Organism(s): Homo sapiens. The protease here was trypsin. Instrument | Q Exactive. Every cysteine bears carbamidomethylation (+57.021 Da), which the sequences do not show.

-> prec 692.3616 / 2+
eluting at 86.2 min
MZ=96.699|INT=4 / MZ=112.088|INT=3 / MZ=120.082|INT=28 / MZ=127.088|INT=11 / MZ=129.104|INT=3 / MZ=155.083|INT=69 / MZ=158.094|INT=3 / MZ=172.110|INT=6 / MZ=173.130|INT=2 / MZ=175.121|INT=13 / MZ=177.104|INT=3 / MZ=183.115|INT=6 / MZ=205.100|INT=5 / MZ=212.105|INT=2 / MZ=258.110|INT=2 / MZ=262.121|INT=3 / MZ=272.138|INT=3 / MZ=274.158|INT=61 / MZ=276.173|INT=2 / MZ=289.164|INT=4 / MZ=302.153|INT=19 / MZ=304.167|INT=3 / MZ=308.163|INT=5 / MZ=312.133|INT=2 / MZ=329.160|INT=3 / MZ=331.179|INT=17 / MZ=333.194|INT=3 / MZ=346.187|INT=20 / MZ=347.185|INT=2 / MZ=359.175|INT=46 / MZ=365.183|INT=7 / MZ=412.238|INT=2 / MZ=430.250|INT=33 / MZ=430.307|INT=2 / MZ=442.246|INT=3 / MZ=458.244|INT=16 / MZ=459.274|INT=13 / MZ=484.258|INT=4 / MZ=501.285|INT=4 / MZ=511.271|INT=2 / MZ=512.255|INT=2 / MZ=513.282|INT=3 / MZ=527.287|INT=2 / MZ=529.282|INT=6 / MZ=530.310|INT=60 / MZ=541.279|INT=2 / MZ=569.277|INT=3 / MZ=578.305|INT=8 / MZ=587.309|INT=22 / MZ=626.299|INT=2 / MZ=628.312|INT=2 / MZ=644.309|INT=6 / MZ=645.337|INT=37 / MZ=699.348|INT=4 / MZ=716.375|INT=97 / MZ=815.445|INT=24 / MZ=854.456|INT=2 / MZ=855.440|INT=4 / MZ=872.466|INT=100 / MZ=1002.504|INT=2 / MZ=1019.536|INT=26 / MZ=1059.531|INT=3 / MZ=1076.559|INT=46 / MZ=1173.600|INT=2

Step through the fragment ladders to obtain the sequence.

The uncharged mass of the precursor at m/z 692.3616 (2+) is 1382.709 Da.

y ions, from the C-terminus, starting at water plus a proton (19.018):
y1 175.121: +156.103 = R
y2 289.164: +114.043 = N
y3 346.187: +57.023 = G
y4 459.274: +113.087 = L/I
y5 530.310: +71.036 = A
y6 645.337: +115.027 = D
y7 716.375: +71.038 = A
y8 815.445: +99.070 = V
y9 872.466: +57.021 = G
y10 1019.536: +147.070 = F
y11 1076.559: +57.023 = G
Last y -> MH+ (whole peptide): 307.16 = a stretch of undetermined residues

b ladder (N-terminus first), start = proton (1.007):
b(n) 308.163: +307.156 = a stretch of undetermined residues
b(n) 365.183: +57.020 = G
b(n) 512.255: +147.072 = F
b(n) 569.277: +57.022 = G

Reading, N- to C-terminus: [307.156]GFGVADALGNR (unresolved stretches are given as masses). Mass does not tell L from I, so L stands for either.

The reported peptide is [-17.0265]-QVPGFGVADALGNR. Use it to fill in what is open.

307.156: [-17.0265]-QVP, 307.153 by calculation
Calculated mass 1382.694 Da; observed 1382.709 Da.

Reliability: near certain, 99%
Marked peaks:
175.121 y1
289.164 y2
346.187 y3
459.274 y4
530.310 y5
645.337 y6
716.375 y7
815.445 y8
872.466 y9
1019.536 y10
1076.559 y11
587.309 y12²⁺
308.163 b3
365.183 b4
512.255 b5
569.277 b6
158.094 y1-NH3
272.138 y2-NH3
329.160 y3-NH3
442.246 y4-NH3
513.282 y5-NH3
628.312 y6-NH3
699.348 y7-NH3
854.456 y9-H2O
855.440 y9-NH3
1002.504 y10-NH3
1059.531 y11-NH3
578.305 y12-H2O²⁺
183.115 a2
484.258 a5
541.279 a6
127.088 internal-PG-CO
155.083 internal-PG
177.104 internal-GF-CO
205.100 internal-GF
258.110 internal-ADA
262.121 internal-GFG
302.153 internal-PGF
304.167 internal-FGV
359.175 internal-PGFG
458.244 internal-PGFGV
529.282 internal-PGFGVA
112.088 Imm-R-NH3
120.082 Imm-F